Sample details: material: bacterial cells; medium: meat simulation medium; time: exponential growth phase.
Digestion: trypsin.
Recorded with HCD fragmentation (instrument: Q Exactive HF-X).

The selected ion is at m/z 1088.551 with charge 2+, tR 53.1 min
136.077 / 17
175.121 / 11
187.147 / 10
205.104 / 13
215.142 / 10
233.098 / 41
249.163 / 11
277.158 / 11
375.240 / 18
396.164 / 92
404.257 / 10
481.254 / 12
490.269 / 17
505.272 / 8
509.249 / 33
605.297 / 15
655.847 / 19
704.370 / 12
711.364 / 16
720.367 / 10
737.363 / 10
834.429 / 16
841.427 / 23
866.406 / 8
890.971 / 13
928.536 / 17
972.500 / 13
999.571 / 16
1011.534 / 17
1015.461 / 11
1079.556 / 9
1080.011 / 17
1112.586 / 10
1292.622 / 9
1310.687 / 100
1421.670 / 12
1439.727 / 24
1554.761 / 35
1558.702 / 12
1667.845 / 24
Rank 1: TMYILDEPTTGLHVDDISR 99%
PTMs: none | Elemental formula: C94H150N24O33S | Calculated monoisotopic mass: 2175.0518 Da | Bonds covered: 14 of 18 | Neutral mass: 2175.087 Da
Assigned peaks:
  175.12 y1
  375.24 y3
  490.27 y4
  605.30 y5
  704.37 y6
  841.43 y7
  1011.53 y9
  1112.59 y10
  1310.69 y12
  655.85 y12(2+)
  1439.73 y13
  720.37 y13(2+)
  1554.76 y14
  1667.85 y15
  834.43 y15(2+)
  890.97 y16(2+)
  972.50 y17(2+)
  233.10 b2
  396.16 b3
  509.25 b4
  737.36 b6
  866.41 b7
  711.36 y13-H2O(2+)
  205.10 a2
  481.25 a4
  249.16 internal-YI-CO
  277.16 internal-YI
  505.27 internal-YILD
  136.08 imm Y